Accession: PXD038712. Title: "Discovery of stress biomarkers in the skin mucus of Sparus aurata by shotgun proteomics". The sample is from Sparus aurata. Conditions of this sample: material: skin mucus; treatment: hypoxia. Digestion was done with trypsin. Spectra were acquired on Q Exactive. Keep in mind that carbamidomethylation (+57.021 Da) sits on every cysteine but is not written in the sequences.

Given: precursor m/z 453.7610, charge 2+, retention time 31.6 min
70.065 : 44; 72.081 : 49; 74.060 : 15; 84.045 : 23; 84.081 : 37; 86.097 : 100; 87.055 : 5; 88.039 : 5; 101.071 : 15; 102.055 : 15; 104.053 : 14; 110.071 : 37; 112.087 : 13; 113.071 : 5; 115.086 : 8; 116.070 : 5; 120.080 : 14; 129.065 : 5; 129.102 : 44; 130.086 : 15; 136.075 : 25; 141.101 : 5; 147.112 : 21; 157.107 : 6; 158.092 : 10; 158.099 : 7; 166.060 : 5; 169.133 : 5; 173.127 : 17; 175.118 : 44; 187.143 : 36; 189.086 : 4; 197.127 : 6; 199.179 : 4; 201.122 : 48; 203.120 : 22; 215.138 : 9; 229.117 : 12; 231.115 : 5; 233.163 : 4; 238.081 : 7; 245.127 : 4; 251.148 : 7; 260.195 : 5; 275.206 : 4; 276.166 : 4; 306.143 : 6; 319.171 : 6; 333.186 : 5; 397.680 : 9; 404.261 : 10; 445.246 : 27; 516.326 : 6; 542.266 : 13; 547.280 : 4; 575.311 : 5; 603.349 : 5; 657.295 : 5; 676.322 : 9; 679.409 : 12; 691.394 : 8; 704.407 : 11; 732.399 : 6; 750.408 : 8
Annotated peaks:
175.118 y1
750.408 y6
516.326 b4
732.399 b6
157.107 y1-H2O
158.092 y1-NH3
704.407 a6
445.246 p-NH3 2+
72.081 Imm-V
84.045 Imm-E-H2O
86.097 Imm-L/I
102.055 Imm-E
112.087 Imm-R-NH3
120.080 Imm-F
Peptide candidates:
1. RFVLSER (confidence 98%)
Explained intensity: 35%
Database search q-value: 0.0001
Measured neutral mass: 905.507 Da
Residues whose order the peaks leave open: F2-L4, S5-E6